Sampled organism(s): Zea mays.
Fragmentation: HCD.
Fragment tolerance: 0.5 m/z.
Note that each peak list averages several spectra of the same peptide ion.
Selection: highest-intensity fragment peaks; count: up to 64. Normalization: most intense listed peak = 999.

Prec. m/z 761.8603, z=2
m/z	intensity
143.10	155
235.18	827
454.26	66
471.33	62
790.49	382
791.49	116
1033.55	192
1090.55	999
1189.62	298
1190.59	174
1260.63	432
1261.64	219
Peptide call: YVAVGNEVQGDDTR
Chance of being right: 0.90
Alternatives: none found
Formula: C63H99N19O25
Monoisotopic mass: 1521.7059 Da
Explained intensity: 93%
Bonds covered: 5 of 13
Ions assigned: 235.18 [a2] | 790.49 [y7] | 791.49 [y7 iso1] | 1033.55 [y9] | 1090.55 [y10] | 1189.62 [y11] | 1190.59 [y11 iso1] | 1260.63 [y12] | 1261.64 [y12 iso1]